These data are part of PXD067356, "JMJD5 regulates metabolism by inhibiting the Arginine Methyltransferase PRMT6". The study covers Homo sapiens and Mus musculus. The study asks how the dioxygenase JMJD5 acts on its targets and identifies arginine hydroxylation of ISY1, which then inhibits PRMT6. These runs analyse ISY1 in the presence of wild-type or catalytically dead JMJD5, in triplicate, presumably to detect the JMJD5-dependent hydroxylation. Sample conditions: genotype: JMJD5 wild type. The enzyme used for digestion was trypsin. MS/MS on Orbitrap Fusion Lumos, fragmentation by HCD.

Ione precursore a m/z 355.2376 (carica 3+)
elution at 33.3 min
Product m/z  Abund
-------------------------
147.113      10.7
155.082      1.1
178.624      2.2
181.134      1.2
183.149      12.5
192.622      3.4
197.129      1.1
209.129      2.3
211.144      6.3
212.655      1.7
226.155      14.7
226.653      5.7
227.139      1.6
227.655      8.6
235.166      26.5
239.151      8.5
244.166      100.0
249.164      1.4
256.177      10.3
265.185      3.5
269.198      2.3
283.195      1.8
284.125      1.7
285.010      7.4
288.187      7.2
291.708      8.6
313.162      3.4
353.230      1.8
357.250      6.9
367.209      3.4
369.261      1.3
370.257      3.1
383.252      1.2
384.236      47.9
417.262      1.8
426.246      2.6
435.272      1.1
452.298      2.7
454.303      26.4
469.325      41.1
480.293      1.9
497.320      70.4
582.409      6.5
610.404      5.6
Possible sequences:
1. VRQLLPLPK, probability 0.99
Intensity explained: 81%; Backbone bonds with an ion: 7 of 8; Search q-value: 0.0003; Residues whose order the peaks leave open: V1-R2
Peak labels:
ion	m/z
y2	244.166
b4	497.320
b3	384.236
a4	469.325
y4	454.303
y2-H2O	226.155
LP-CO internal	183.149
y1	147.113
b2	256.177
y4²⁺	227.655
b2-NH3	239.151
y3	357.250
a5	582.409
LP internal	211.144
b5	610.404
b3²⁺	192.622
b3-NH3	367.209
b4-NH3	480.293
y2-NH3	227.139
b4²⁺	249.164